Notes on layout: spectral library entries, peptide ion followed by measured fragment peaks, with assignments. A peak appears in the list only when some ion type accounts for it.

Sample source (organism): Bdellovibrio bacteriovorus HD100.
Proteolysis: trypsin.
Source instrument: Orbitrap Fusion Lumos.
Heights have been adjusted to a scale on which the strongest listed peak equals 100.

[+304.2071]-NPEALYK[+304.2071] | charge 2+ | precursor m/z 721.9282
227.103	3	internal PE
298.139	8	internal PEA
305.214	13	tag ion
391.262	18	a1
411.223	5	internal PEAL
419.257	100	b1
451.319	37	y1
516.308	3	b2
574.287	3	internal PEALY
614.383	43	y2
617.356	5	a3
645.352	23	b3
688.392	6	a4
712.922	3	precursor-H2O++
713.416	12	precursor-NH3++
716.388	35	b4
727.466	27	y3
798.503	22	y4
801.477	6	a5
829.472	34	b5
927.544	4	y5
992.536	19	b6
1006.584	2	y6-H2O
1024.598	76	y6
Confidence in the match: 99%

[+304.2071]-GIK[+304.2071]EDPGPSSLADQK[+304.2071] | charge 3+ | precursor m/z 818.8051
305.214	5	tag ion
362.237	2	b1
451.319	11	y1
454.315	4	b3++
475.321	3	b2
518.836	5	b4++
562.351	5	y2-NH3
576.348	100	b5++
579.378	22	y2
652.364	8	y10++
653.387	9	b7++
677.375	2	y3-NH3
694.404	10	y3
765.442	12	y4
779.937	4	b10-H2O++
788.943	6	b10++
812.805	3	precursor-H2O+++
813.128	4	precursor-NH3+++
845.489	3	b11++
878.529	4	y5
938.514	8	b13++
965.558	3	y6
990.553	15	y13++
1002.545	3	b14++
1036.656	3	b4
1052.587	2	y7
1149.635	22	y8
1151.691	19	b5
1206.660	3	y9
1285.712	3	y10-H2O
1286.682	2	y10-NH3
1303.716	41	y10
1305.749	3	b7
1418.765	2	y11
Confidence in the match: 99%

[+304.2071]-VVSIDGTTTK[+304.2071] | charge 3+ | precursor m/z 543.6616
201.123	5	internal SI
229.118	6	internal ID
305.214	13	tag ion
316.150	9	internal SID
376.287	16	a1
404.282	61	b1
415.218	2	internal VSID
451.319	89	y1
475.355	4	a2
503.350	62	b2
534.357	5	y2-H2O
552.367	85	y2
572.372	45	b3-H2O
590.382	100	b3
635.407	2	y3-H2O
653.414	35	y3
675.470	7	a4
685.457	11	b4-H2O
703.467	20	b4
754.468	3	y4
793.477	3	y5-H2O
811.485	3	y5
818.493	27	b5
875.515	20	b6
908.497	2	y6-H2O
926.513	3	y6
948.569	2	a7
958.552	8	b7-H2O
976.567	3	b7
Confidence in the match: 99%